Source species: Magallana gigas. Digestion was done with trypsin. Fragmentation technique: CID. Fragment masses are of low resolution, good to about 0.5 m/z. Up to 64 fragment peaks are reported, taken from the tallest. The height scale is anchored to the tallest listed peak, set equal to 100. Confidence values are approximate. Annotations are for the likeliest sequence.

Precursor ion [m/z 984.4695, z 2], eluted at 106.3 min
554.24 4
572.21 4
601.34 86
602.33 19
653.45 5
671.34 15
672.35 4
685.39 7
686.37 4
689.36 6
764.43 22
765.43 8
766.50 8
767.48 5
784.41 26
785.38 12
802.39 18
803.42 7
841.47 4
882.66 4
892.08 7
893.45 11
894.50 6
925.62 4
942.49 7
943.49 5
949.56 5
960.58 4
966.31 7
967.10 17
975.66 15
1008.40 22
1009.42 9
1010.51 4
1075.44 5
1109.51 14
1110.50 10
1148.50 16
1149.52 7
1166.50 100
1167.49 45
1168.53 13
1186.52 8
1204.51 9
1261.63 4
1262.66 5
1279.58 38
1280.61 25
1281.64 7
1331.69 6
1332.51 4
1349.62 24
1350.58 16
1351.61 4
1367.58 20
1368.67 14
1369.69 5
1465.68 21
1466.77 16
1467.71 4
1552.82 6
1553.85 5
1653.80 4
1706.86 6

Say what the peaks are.
| m/z | ion |
|---|---|
| 601.34 | y5+ |
| 764.43 | y6+ |
| 893.45 | y7+ |
| 1008.40 | y8+ |
| 1109.51 | y9+ |
| 1166.50 | y10+ |
| 1279.58 | y11+ |
| 1465.68 | y12+ |
| 1552.82 | y13+ |
| 1653.80 | y14+ |
| 689.36 | b6+ |
| 802.39 | b7+ |
| 960.58 | b9+ |
| 1075.44 | b10+ |
| 1204.51 | b11+ |
| 1367.58 | b12+ |
| 1706.86 | b15+ |
| 1148.50 | y10-H2O+ |
| 1261.63 | y11-H2O+ |
| 1262.66 | y11-NH3+ |
| 671.34 | b6-H2O+ |
| 784.41 | b7-H2O+ |
| 841.47 | b8-H2O+ |
| 942.49 | b9-H2O+ |
| 1186.52 | b11-H2O+ |
| 1349.62 | b12-H2O+ |
| 975.66 | precursor-H2O++ |
| 602.33 | y5+ 13C |
| 765.43 | y6+ 13C |
| 803.42 | b7+ 13C |
| 894.50 | y7+ 13C |
| 1009.42 | y8+ 13C |
| 1110.50 | y9+ 13C |
| 1167.49 | y10+ 13C |
| 1280.61 | y11+ 13C |
| 1368.67 | b12+ 13C |
| 1466.77 | y12+ 13C |
| 1553.85 | y13+ 13C |

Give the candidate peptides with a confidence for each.
VSQTSWLGTDEYPELSR - 0.99

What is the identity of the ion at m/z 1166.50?
Peak at m/z 1166.50, assigned y10+: the last 10 residues (GTDEYPELSR), charge 1+.